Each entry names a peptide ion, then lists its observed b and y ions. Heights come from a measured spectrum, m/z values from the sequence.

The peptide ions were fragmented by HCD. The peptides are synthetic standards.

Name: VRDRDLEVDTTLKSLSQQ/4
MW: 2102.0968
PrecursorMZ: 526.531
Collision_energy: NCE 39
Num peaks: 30
147.08 571 y1
256.18 31 b2
264.16 6 b4(2+)
275.14 11 y2
321.67 290 b5(2+)
371.20 94 b3
378.21 31 b6(2+)
434.22 28 b11(3+)
442.73 301 b7(2+)
475.25 6 y4
492.27 113 b8(2+)
527.30 19 b4
543.62 139 b14(3+)
549.78 999 b9(2+)
581.32 36 b15(3+)
600.30 165 b10(2+)
610.33 28 y11(2+)
610.33 28 b16(3+)
642.33 217 b5
650.83 353 b11(2+)
653.02 14 b17(3+)
690.38 25 y6
707.37 282 b12(2+)
771.42 93 b13(2+)
803.46 7 y7
814.93 23 b14(2+)
871.48 12 b15(2+)
884.46 9 b7
1098.55 15 b9
1413.73 12 b12

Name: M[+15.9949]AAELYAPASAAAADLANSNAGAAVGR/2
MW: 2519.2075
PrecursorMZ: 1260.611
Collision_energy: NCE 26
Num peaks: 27
175.12 21 y1
219.08 40 b2
232.14 129 y2
290.12 40 b3
331.21 72 y3
402.25 78 y4
419.16 147 b4
530.30 38 y6
532.24 147 b5
695.31 244 b6
715.38 31 y8
766.34 471 b7
877.94 89 y20(2+)
916.46 103 y10
987.50 95 y11
1021.47 43 b10
1092.50 32 b11
1100.58 86 y12
1215.61 119 y13
1286.64 138 y14
1357.68 153 y15
1428.72 175 y16
1499.76 100 y17
1586.79 80 y18
1754.88 999 y20
1825.92 314 y21
1988.98 81 y22

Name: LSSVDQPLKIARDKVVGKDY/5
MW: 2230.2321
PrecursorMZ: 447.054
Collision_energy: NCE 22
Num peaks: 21
182.08 135 y1
201.12 132 b2
291.15 16 y5(2+)
297.11 17 y2
340.68 21 y6(2+)
464.61 13 y12(3+)
482.22 65 y4
502.25 39 b5
517.97 13 b14(3+)
534.65 336 y14(3+)
541.32 18 b10(2+)
575.81 17 y10(2+)
577.34 84 y15(3+)
581.29 81 y5
615.68 999 y16(3+)
632.36 33 y11(2+)
648.70 617 y17(3+)
677.71 172 y18(3+)
680.36 42 y6
696.40 28 y12(2+)
801.47 83 y14(2+)

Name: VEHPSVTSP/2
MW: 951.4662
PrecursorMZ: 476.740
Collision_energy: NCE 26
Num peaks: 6
116.07 999 y1
203.10 518 y2
366.18 282 b3
649.33 193 b6
750.38 288 b7
837.41 389 b8